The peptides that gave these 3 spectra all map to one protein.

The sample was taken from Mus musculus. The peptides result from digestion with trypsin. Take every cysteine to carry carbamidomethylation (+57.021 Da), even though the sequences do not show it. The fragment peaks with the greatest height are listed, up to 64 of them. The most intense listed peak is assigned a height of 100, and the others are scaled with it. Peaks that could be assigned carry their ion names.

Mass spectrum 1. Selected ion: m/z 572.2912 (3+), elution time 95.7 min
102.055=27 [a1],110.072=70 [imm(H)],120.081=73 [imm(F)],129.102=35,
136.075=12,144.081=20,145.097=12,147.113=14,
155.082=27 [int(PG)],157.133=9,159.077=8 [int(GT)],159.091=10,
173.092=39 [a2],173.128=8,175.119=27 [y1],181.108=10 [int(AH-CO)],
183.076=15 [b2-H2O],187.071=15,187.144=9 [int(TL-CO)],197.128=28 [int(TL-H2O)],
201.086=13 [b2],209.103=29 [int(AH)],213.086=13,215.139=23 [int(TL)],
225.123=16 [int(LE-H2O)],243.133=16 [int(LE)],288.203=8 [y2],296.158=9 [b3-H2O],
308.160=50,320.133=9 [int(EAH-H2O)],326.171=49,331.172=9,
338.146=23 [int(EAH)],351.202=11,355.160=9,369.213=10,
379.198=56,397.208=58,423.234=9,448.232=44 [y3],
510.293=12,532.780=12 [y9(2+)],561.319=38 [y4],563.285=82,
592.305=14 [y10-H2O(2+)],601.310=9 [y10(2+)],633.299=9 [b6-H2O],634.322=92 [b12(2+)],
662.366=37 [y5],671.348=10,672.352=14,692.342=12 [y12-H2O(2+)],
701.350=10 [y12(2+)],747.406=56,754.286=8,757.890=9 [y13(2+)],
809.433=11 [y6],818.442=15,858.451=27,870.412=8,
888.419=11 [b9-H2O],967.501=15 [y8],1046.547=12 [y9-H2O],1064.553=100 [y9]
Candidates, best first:
1. EALEAHPGTFTLCIR, firm

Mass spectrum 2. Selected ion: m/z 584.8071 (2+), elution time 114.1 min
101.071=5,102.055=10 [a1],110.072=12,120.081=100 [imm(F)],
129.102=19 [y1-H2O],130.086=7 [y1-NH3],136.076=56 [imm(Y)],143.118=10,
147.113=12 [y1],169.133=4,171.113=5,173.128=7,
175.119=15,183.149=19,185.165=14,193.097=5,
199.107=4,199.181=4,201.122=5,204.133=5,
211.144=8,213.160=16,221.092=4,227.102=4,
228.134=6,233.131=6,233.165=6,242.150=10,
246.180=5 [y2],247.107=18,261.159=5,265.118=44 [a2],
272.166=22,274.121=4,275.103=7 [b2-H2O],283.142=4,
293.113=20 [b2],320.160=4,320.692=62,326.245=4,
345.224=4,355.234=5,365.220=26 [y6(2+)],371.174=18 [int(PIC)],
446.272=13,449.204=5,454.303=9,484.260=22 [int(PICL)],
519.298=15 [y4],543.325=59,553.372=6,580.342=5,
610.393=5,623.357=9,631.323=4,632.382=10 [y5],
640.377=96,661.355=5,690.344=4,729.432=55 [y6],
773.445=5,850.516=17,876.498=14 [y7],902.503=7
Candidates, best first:
1. EYFPICLVK, firm
Likely interfering peptide: VLIQVGYEPLPPTIGR (3+, m/z 584.67): y1 175.119, b2 213.160, b3 326.245, y3 345.224, y4 446.272, b4 454.303, y5 543.325, b5 553.372, b6 610.393, y6 640.377, y8 850.516, b8 902.503

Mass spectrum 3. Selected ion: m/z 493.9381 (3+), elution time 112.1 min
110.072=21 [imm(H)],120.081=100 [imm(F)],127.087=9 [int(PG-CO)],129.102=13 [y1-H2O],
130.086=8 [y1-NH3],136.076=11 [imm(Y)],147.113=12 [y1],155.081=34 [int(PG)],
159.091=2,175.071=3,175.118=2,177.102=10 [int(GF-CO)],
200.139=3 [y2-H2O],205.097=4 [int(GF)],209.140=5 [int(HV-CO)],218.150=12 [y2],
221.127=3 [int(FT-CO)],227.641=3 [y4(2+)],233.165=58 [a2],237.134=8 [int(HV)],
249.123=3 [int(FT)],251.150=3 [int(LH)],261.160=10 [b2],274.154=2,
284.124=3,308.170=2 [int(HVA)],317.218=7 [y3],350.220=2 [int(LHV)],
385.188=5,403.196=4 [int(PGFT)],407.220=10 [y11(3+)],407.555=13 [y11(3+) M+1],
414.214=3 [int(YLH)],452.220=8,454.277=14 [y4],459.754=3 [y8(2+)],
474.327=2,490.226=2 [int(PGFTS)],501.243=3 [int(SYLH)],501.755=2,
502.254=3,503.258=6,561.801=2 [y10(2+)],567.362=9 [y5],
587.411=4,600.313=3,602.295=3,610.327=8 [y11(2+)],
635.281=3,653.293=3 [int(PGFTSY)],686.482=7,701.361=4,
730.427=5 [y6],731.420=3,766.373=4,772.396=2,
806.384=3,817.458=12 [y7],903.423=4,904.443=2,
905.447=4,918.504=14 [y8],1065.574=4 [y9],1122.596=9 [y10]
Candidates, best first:
1. LFPGFTSYLHVAK, firm

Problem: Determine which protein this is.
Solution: 2-acylglycerol O-acyltransferase 1 (Mogat1, Q91ZV4).

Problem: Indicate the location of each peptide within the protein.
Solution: EYFPICLVK (86-94), LFPGFTSYLHVAK (132-144), EALEAHPGTFTLCIR (191-205).

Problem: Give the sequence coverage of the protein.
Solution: Sequence coverage: 37/335 residues, 11%.